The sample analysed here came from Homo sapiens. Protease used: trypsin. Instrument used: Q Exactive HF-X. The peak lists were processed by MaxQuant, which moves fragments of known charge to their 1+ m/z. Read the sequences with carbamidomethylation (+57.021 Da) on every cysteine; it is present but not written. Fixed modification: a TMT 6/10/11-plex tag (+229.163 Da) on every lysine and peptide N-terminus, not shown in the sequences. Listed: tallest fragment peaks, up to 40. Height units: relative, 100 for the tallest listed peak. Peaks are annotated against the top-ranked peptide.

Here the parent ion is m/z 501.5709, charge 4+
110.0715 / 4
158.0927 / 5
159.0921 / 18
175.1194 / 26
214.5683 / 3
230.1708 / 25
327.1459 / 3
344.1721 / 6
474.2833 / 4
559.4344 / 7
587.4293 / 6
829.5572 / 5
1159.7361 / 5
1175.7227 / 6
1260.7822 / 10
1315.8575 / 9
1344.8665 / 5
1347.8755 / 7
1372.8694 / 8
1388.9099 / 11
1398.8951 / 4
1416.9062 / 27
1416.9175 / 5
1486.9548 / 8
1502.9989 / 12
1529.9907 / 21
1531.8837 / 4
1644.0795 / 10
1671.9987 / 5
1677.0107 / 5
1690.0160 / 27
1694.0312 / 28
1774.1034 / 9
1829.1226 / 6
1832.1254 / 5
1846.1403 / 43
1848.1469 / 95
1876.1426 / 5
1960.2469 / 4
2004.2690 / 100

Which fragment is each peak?
158.0927 [y1-NH3] | 159.0921 [Imm-W] | 175.1194 [y1] | 230.1708 [tag ion] | 344.1721 [y2-NH3] | 474.2833 [y3] | 559.4344 [a1] | 587.4293 [b1] | 829.5572 [b3] | 1315.8575 [b5] | 1388.9099 [a6] | 1398.8951 [b6-H2O] | 1416.9062 [b6] | 1529.9907 [b7]

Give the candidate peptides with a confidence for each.
KLEKETIIWR, probability 99%